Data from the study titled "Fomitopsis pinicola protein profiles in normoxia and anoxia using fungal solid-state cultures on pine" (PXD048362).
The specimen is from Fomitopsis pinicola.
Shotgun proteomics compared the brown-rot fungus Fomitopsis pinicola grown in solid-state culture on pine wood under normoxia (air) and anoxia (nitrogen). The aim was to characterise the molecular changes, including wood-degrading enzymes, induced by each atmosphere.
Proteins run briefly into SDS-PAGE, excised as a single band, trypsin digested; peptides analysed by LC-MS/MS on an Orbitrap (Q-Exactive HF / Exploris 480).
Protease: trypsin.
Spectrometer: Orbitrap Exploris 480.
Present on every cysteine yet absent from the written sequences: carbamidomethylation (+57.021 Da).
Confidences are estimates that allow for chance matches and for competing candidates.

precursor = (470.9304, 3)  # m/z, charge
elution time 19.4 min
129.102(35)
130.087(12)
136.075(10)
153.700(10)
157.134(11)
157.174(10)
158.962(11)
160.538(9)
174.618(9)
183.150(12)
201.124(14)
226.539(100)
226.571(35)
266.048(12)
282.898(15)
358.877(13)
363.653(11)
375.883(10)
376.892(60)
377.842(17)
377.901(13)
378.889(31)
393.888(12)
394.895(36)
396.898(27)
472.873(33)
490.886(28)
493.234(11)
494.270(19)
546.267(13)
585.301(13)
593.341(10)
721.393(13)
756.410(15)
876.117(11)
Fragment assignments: 721.393 is y7, 494.270 is b4, 593.341 is b5 +V, 129.102 is y1-18, 130.087 is y1-17, 201.124 is y2-17
Best match: KVEHVPTGTIMAK
Est. probability: 0.90
Chemical formula: C62H107N17O18S
Error: -0.5 ppm
Cleavages seen: 3 of 12
Measured neutral mass: 1409.769 Da
Stretches of unproven order: K1-H4, T7-K13